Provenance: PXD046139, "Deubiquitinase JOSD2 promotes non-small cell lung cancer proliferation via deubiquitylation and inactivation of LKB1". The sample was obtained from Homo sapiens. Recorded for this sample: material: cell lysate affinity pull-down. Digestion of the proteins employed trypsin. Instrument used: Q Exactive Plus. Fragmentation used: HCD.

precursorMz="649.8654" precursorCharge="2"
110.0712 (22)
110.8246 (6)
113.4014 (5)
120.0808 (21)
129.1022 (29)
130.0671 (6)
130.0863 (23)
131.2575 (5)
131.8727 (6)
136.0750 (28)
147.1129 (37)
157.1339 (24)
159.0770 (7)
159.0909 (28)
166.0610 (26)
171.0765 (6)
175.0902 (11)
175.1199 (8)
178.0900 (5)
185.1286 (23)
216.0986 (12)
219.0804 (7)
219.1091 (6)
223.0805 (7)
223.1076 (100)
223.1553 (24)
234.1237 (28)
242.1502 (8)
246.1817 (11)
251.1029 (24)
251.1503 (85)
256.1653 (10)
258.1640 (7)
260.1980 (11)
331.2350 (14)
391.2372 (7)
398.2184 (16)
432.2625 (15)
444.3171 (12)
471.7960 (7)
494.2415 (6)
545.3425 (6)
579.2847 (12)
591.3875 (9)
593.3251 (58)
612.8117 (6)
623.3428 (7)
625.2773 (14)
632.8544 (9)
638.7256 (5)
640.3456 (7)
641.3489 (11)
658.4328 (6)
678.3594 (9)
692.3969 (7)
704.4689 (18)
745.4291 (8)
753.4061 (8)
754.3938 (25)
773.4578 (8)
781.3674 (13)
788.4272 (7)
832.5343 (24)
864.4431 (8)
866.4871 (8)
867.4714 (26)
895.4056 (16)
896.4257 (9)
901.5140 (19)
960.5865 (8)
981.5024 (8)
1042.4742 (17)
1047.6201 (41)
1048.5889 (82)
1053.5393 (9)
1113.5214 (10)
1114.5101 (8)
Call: LHFQDIIWVK (secure, 99%)
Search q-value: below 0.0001; Observed mass: 1297.716 Da; Order not fixed by the main ion series: none
Annotation: 110.0712 [imm H]; 120.0808 [imm F]; 129.1022 [y1-H2O]; 130.0863 [y1-NH3]; 147.1129 [y1]; 159.0909 [imm W]; 223.1553 [a2]; 246.1817 [y2]; 251.1503 [b2]; 398.2184 [b3]; 432.2625 [y3]; 545.3425 [y4]; 593.3251 [y9²⁺]; 641.3489 [p-NH3²⁺]; 658.4328 [y5]; 754.3938 [b6]; 773.4578 [y6]; 867.4714 [b7]; 901.5140 [y7]; 1048.5889 [y8]; 1053.5393 [b8]